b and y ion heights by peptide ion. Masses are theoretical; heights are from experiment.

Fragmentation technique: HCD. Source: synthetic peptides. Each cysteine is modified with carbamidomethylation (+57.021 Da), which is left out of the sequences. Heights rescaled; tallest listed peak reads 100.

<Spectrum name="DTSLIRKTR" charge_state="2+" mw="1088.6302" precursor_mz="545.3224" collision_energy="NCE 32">
<mz>487.809 175.119 915.526 217.082 404.262 276.167 437.285 304.114 814.478 686.383</mz>
<intensity>100 22 7 6 5 4 4 3 3 2</intensity>
<ann>"y8++" "y1" "b8" "b2" "y3" "y2" "y7++" "b3" "b7" "b6"</ann>
</Spectrum>

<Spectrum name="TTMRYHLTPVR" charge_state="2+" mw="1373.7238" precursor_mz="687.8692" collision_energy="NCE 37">
<mz>175.119 885.494 722.431 371.240 585.372 1172.636 490.244 472.288 790.366 1004.498 203.103 1200.619 903.451</mz>
<intensity>100 32 30 25 25 24 16 15 15 15 12 11 9</intensity>
<ann>"y1" "y7" "y6" "y3" "y5" "y9" "b4" "y4" "b6" "b8" "b2" "b10" "b7"</ann>
</Spectrum>

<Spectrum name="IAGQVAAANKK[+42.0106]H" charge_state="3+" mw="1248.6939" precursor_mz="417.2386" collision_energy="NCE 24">
<mz>568.812 533.294 781.432 185.128 710.394 440.754 639.357 156.077 880.500 391.219 568.320 326.182 355.701 504.783 242.150 454.277 469.277 320.182 370.208</mz>
<intensity>100 78 23 20 17 12 12 11 8 7 6 4 3 3 2 2 2 1 1</intensity>
<ann>"y11++" "y10++" "y7" "b2" "y6" "y8++" "y5" "y1" "y8" "y7++" "y4" "y2" "y6++" "y9++" "b3" "y3" "b5" "y5++" "b4"</ann>
</Spectrum>

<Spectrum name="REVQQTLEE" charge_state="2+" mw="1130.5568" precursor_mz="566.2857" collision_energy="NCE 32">
<mz>855.468 742.384 148.060 513.278 984.511 641.337 371.696 385.219 257.143 277.103</mz>
<intensity>100 84 62 61 55 46 38 24 15 15</intensity>
<ann>"b7" "b6" "y1" "b4" "b8" "b5" "b6++" "b3" "b4++" "y2"</ann>
</Spectrum>